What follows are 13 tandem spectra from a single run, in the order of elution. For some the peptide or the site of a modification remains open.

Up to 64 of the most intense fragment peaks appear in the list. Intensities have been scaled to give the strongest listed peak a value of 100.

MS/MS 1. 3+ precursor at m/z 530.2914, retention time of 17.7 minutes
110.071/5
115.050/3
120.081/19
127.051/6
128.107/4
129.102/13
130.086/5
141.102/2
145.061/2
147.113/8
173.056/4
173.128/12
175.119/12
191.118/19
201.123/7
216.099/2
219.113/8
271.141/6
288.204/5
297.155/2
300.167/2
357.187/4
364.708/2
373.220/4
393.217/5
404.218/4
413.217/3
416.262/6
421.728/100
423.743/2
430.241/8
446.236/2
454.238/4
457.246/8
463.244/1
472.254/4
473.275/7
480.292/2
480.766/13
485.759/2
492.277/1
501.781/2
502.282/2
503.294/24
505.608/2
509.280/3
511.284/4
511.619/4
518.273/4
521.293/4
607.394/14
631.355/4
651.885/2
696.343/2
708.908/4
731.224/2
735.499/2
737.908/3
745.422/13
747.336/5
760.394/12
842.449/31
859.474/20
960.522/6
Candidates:
1. GDNK[+114.0429]TSHKPLHLK - 80%
2. GDNKTSHK[+114.0429]PLHLK - 5%
Too few site-determining ions to place the modification firmly.
Protein's organism: Mus musculus
What each peak is for the leading candidate: imm. H 110.071 | y1-H2O 129.102 | y1-NH3 130.086 | a2 145.061 | y1 147.113 | b2 173.056 | y8²⁺ 480.292 | y12³⁺ 511.284 | y12³⁺ iso1 511.619 | y5 607.394 | y10²⁺ 651.885 | y11²⁺ 708.908

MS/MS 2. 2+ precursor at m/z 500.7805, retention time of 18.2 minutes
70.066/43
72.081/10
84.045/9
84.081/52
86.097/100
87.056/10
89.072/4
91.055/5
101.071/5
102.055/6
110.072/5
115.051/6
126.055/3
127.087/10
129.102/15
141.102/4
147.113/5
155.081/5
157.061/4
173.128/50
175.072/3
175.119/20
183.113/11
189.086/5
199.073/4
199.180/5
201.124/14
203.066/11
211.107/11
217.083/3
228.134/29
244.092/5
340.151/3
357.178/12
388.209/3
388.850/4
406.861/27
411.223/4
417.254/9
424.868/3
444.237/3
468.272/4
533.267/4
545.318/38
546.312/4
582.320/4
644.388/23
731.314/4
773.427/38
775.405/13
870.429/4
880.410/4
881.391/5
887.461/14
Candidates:
1. LNEVQK[+114.0429]R - 99%
Monoisotopic mass: 999.5461 Da
Error: +0.3 ppm
Protein's organism: Mus musculus
Residues whose order the peaks leave open: none
What each peak is: imm. V 72.081 | imm. E-H2O 84.045 | imm. L/I 86.097 | imm. N 87.056 | imm. Q 101.071 | imm. E 102.055 | y1 175.119 | b2-NH3 211.107 | b2 228.134 | int NE 244.092 | b3-NH3 340.151 | b3 357.178 | y2 417.254 | y6²⁺ 444.237 | y3 545.318 | y4 644.388 | y5 773.427 | y6-NH3 870.429 | y6 887.461

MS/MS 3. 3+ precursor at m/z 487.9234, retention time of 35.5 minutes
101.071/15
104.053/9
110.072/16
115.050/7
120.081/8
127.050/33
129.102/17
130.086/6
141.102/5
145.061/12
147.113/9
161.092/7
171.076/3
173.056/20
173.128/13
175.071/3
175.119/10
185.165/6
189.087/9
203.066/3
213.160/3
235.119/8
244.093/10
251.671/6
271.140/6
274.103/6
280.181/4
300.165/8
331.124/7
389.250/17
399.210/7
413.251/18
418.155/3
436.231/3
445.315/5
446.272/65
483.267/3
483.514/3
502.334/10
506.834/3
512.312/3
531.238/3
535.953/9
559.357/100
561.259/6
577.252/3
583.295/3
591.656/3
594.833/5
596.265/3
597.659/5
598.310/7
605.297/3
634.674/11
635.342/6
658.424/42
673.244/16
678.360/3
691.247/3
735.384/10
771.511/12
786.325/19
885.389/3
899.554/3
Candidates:
1. GDTSSDQLVLGK[+114.0429]K - 99%
Monoisotopic mass: 1460.7471 Da
Error: +0.9 ppm
Protein's organism: Mus musculus
Residues whose order the peaks leave open: G1-D2, S4-Q7
What each peak is: imm. Q 101.071 | y1-H2O 129.102 | y1-NH3 130.086 | a2 145.061 | y1 147.113 | int TS-CO 161.092 | int TS-H2O 171.076 | b2 173.056 | int SS 175.071 | int LV-CO 185.165 | int TS 189.087 | int SD 203.066 | int LV 213.160 | int DQ 244.093 | b3 274.103 | y4²⁺ 280.181 | int GK[+114.0429] 300.165 | int SDQ 331.124 | y2 389.250 | int LGK[+114.0429] 413.251 | int SSDQ 418.155 | y3 446.272 | y4 559.357 | y10²⁺ 594.833 | y5 658.424 | b7-H2O 673.244 | b7 691.247 | y6 771.511 | b8-H2O 786.325 | b9-H2O 885.389

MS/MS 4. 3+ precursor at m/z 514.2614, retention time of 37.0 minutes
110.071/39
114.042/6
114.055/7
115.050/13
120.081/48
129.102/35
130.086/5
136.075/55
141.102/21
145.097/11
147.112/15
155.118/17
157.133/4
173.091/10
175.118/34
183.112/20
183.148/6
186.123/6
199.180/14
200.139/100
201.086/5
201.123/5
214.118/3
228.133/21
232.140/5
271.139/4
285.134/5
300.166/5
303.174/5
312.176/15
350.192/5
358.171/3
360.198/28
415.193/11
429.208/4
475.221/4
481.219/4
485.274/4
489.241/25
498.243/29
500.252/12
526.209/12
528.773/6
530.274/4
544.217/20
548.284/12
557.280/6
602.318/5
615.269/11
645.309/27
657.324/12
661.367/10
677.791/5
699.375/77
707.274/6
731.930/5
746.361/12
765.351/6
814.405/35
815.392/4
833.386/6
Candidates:
1. NIAEGK[+114.0429]DPLEGQR - 99%
Monoisotopic mass: 1539.7641 Da
Error: -1.1 ppm
Protein's organism: Mus musculus
Residues whose order the peaks leave open: N1-I2, A3-E4
What each peak is: y1 175.118 | a2 200.139 | b2 228.133 | y2 303.174 | y6²⁺ 350.192 | y3 360.198 | int GK[+114.0429]D 415.193 | int EGK[+114.0429] 429.208 | y4 489.241 | y8²⁺ 528.773 | y9-H2O²⁺ 548.284 | y9²⁺ 557.280 | y5 602.318 | y11²⁺ 657.324 | y6 699.375 | y7 814.405

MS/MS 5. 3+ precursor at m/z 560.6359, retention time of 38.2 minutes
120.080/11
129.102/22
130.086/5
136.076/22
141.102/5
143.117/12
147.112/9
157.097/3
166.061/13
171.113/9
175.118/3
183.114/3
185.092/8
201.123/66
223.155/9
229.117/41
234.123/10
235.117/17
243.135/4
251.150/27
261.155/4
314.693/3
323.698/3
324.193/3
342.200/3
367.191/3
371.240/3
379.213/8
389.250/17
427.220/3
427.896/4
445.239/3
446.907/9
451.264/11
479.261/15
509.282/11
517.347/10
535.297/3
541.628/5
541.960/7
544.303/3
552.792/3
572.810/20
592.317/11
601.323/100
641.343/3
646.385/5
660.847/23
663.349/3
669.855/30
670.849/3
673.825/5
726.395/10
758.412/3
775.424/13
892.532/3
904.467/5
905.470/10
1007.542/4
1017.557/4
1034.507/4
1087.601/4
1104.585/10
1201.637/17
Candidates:
1. DLLHPSLEEEKK[+114.0429]K - 98%
Monoisotopic mass: 1678.8890 Da
Error: -1.9 ppm
Protein's organism: Mus musculus
Residues whose order the peaks leave open: D1-L2
What each peak is: y1-H2O 129.102 | y1-NH3 130.086 | y1 147.112 | int PS-CO 157.097 | int PS 185.092 | a2 201.123 | int LH-CO 223.155 | b2 229.117 | int HP 235.117 | int LE 243.135 | int LH 251.150 | y4-H2O²⁺ 314.693 | y4²⁺ 323.698 | b3-H2O 324.193 | b3 342.200 | y2-H2O 371.240 | y5-H2O²⁺ 379.213 | y2 389.250 | int PSLE 427.220 | y10³⁺ 446.907 | a4 451.264 | b4 479.261 | y7²⁺ 509.282 | y3 517.347 | y8²⁺ 552.792 | y9-H2O²⁺ 592.317 | y9²⁺ 601.323 | y4 646.385 | y10-H2O²⁺ 660.847 | b6 663.349 | y10²⁺ 669.855 | y11²⁺ 726.395 | b7-H2O 758.412 | y5 775.424 | y6 904.467 | b8 905.470 | y7 1017.557 | b9 1034.507 | y8 1104.585 | y9 1201.637

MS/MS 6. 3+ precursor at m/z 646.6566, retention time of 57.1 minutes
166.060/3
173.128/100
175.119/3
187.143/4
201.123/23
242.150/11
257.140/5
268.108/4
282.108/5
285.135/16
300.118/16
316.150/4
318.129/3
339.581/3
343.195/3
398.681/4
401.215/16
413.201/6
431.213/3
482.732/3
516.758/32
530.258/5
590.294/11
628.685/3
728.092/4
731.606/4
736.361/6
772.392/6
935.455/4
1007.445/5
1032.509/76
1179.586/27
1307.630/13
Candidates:
1. SLDTTLQFPYK[+114.0429]EPER - 99%
Monoisotopic mass: 1936.9531 Da
Error: -2.6 ppm
Protein's organism: Mus musculus
Residues whose order the peaks leave open: S1-L2, T4-L6, P13-E14
What each peak is: a2 173.128 | y1 175.119 | b2 201.123 | int LQ 242.150 | int DTT-H2O 300.118 | b3 316.150 | int DTT 318.129 | int TLQ 343.195 | y3 401.215 | int LDTT 431.213 | y7²⁺ 516.758 | y4 530.258 | y8²⁺ 590.294 | y5 772.392 | y6 935.455 | y7 1032.509 | y8 1179.586 | y9 1307.630

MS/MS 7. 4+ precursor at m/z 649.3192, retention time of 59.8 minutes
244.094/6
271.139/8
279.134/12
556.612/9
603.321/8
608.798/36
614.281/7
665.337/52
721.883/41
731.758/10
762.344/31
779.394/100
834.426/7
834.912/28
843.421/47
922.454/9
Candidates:
1. VK[+114.0429]SM[+15.9949]EGFQDLLNMRPDQSNVR - 90%
Monoisotopic mass: 2593.2377 Da
Error: +3.8 ppm
Residues whose order the peaks leave open: V1-G6, N12-D16, Q17-R21
What each peak is: int QD 244.094 | y5 603.321 | y10²⁺ 608.798 | y11²⁺ 665.337 | y12²⁺ 721.883 | b6 762.344 | y13²⁺ 779.394 | y14-H2O²⁺ 834.426 | y14-NH3²⁺ 834.912 | y14²⁺ 843.421

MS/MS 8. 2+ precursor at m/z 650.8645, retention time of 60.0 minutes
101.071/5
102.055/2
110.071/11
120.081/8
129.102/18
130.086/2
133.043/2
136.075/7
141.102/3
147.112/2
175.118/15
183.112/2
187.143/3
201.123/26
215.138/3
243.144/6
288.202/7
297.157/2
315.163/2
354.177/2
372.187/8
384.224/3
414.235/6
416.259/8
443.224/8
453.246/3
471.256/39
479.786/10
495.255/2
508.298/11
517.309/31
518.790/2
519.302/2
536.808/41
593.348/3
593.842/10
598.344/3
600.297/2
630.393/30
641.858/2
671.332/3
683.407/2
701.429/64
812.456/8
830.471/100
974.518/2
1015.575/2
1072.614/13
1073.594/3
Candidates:
1. DLK[+114.0429]EALTQLR - 99%
Monoisotopic mass: 1299.7147 Da
Error: -0.2 ppm
Protein's organism: Mus musculus
Residues whose order the peaks leave open: none
What each peak is: imm. Q 101.071 | imm. E 102.055 | y1 175.118 | int LT-CO 187.143 | a2 201.123 | int LT 215.138 | y2 288.202 | int K[+114.0429]E-H2O 354.177 | int K[+114.0429]E 372.187 | int ALTQ 414.235 | y3 416.259 | int K[+114.0429]EA 443.224 | b3-H2O 453.246 | b3 471.256 | y4 517.309 | y8²⁺ 536.808 | y9²⁺ 593.348 | b4 600.297 | y5 630.393 | parent-H2O²⁺ 641.858 | b5 671.332 | y6 701.429 | y7-H2O 812.456 | y7 830.471 | y8 1072.614

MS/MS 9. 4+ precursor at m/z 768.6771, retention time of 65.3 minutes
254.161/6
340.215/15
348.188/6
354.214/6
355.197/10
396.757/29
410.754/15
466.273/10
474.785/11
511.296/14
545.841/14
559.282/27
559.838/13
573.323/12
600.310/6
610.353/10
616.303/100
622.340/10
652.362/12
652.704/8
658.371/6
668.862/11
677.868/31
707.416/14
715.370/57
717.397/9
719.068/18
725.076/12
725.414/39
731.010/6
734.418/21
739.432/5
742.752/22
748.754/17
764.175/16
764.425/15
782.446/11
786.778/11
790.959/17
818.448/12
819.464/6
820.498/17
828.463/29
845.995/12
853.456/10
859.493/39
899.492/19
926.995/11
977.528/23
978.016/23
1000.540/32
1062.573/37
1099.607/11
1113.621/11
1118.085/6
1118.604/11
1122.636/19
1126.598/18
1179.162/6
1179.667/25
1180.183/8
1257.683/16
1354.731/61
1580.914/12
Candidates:
1. RPEKPVLQGLTFTLHPGTVTALVGPNGSGK - 99%
Monoisotopic mass: 3070.6928 Da
Error: -4.4 ppm
Protein's organism: Mus musculus
Residues whose order the peaks leave open: R1-P2, E3-K4, P5-V6, G9-L10, G17-T18, P25-N26, G27-K30
What each peak is: b2 254.161 | y4 348.188 | b6²⁺ 354.214 | int PEK 355.197 | b7²⁺ 410.754 | b8-NH3²⁺ 466.273 | b8²⁺ 474.785 | b4 511.296 | y6 559.282 | b10²⁺ 559.838 | b15³⁺ 573.323 | b11²⁺ 610.353 | y7 616.303 | b18³⁺ 658.371 | y15-H2O²⁺ 668.862 | y15²⁺ 677.868 | b6 707.416 | y8 715.370 | b20³⁺ 725.076 | b13-H2O²⁺ 725.414 | b13²⁺ 734.418 | b21³⁺ 748.754 | parent-H2O⁴⁺ 764.175 | parent-NH3⁴⁺ 764.425 | b14-NH3²⁺ 782.446 | b14²⁺ 790.959 | b23³⁺ 819.464 | b7 820.498 | y9 828.463 | y18²⁺ 853.456 | b15²⁺ 859.493 | y10 899.492 | y19²⁺ 926.995 | y20²⁺ 977.528 | y11 1000.540 | y22²⁺ 1062.573 | y12 1099.607 | b21-H2O²⁺ 1113.621 | y23-NH3²⁺ 1118.085 | b21²⁺ 1122.636 | y23²⁺ 1126.598 | b22²⁺ 1179.162 | y14 1257.683 | y15 1354.731 | b14 1580.914

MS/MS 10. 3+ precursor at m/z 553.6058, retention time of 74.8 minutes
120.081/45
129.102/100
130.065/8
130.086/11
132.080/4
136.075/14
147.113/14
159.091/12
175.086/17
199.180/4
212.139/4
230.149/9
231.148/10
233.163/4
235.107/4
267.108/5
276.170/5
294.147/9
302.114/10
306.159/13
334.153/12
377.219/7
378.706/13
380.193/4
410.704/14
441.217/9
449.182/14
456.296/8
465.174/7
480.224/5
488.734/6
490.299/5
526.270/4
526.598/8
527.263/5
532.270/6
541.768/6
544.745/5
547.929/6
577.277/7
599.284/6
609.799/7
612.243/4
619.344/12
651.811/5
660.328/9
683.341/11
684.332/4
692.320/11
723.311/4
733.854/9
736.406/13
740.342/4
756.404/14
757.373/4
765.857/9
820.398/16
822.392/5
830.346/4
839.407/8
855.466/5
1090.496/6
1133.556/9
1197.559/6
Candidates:
1. KFWDYVHEIFM[+15.9949]K - 99%
Monoisotopic mass: 1657.7963 Da
Error: -0.4 ppm
Protein's organism: Mus musculus
Residues whose order the peaks leave open: E8-I9
What each peak is: imm. F 120.081 | y1-H2O 129.102 | y1-NH3 130.086 | imm. Y 136.075 | y1 147.113 | imm. W 159.091 | y2-CH4SO 230.149 | int HE 267.108 | b2 276.170 | y2 294.147 | int WD 302.114 | int FW-CO 306.159 | int FW 334.153 | y3-CH4SO 377.219 | y6-CH4SO²⁺ 378.706 | int HEI 380.193 | y6²⁺ 410.704 | y3 441.217 | int FWD 449.182 | int WDY 465.174 | b7-NH3²⁺ 480.224 | b7²⁺ 488.734 | y4-CH4SO 490.299 | int HEIF 527.263 | parent-CH4SO³⁺ 532.270 | y8²⁺ 541.768 | b8-NH3²⁺ 544.745 | parent-NH3³⁺ 547.929 | b4 577.277 | y9²⁺ 599.284 | b9²⁺ 609.799 | int FWDY 612.243 | y5-CH4SO 619.344 | y10-CH4SO²⁺ 660.328 | y5 683.341 | y10²⁺ 692.320 | b5-NH3 723.311 | y11-CH4SO²⁺ 733.854 | b5 740.342 | y6-CH4SO 756.404 | y11²⁺ 765.857 | y6 820.398 | b6 839.407 | y7-CH4SO 855.466 | y9-CH4SO 1133.556 | y9 1197.559

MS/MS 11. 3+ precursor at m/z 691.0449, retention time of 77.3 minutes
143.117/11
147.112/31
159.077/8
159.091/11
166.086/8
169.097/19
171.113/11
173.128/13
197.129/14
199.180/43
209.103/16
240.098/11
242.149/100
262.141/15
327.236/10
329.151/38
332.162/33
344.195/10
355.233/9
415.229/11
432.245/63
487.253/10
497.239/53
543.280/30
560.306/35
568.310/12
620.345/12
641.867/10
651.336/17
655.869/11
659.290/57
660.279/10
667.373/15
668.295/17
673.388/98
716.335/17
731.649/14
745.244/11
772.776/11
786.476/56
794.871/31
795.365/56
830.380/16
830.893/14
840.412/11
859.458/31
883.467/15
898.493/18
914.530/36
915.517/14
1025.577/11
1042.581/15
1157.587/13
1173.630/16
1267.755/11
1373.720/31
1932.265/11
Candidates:
1. AGLLTK[+114.0429]AEMQQILQGLDK - 99%
Monoisotopic mass: 2070.1143 Da
Error: -0.7 ppm
Protein's organism: Mus musculus
Residues whose order the peaks leave open: A1-L3, T5-K6, A7-E8, G15-L16
What each peak is: int GL-CO 143.117 | y1 147.112 | int GL 171.113 | b3 242.149 | y2 262.141 | a4 327.236 | int TK[+114.0429] 344.195 | b4 355.233 | int TK[+114.0429]A 415.229 | y4 432.245 | y5-NH3 543.280 | y5 560.306 | y6 673.388 | y7 786.476 | b8 898.493 | y8 914.530 | y9-NH3 1025.577 | y9 1042.581 | b10 1157.587 | y10 1173.630 | y12 1373.720

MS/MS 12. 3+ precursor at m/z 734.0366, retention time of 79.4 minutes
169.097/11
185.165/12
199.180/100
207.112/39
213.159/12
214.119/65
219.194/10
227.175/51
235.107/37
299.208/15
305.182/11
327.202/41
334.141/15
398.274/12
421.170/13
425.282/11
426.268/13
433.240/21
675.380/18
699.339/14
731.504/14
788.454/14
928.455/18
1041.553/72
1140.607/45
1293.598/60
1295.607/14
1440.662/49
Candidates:
1. LLSFADLFSC[+57.0215]EELK[+114.0429]QSAK - 90%
Monoisotopic mass: 2199.0882 Da
Error: -0.1 ppm
Protein's organism: Mus musculus
Residues whose order the peaks leave open: S3-L7, S9-E12, S16-K18
What each peak is: a2 199.180 | int SF-CO 207.112 | b2 227.175 | int SF 235.107 | y3 305.182 | int FAD 334.141 | int SFAD 421.170 | y4 433.240 | y5 675.380 | y6 788.454 | y10 1293.598 | y11 1440.662

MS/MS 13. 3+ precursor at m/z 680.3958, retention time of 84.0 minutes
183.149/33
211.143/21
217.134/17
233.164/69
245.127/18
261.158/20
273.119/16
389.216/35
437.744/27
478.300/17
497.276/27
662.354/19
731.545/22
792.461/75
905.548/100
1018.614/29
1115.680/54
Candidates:
1. LFQKYPFPILINSAFLK - 90%
Monoisotopic mass: 2038.1656 Da
Error: +0.0 ppm
Protein's organism: Mus musculus
Residues whose order the peaks leave open: L1-F2, K4-F7, I11-S13, A14-K17
What each peak is: int PI-CO 183.149 | int PI 211.143 | int PF-CO 217.134 | a2 233.164 | int PF 245.127 | b2 261.158 | int NSA 273.119 | b3 389.216 | y4 478.300 | b5-H2O 662.354 | y7 792.461 | y8 905.548 | y9 1018.614 | y10 1115.680

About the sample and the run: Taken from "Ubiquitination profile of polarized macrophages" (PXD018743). Sample: Mus musculus. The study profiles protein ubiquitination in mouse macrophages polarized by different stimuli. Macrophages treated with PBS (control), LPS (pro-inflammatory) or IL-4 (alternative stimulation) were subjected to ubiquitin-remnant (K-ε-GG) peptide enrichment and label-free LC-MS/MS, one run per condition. Recorded for this sample: material: macrophages; treatment: interleukin-4; extract: K-ε-GG ubiquitin remnant peptide enrichment. Digestion was done with trypsin. Instrument used: Q Exactive. Fragmentation used: HCD.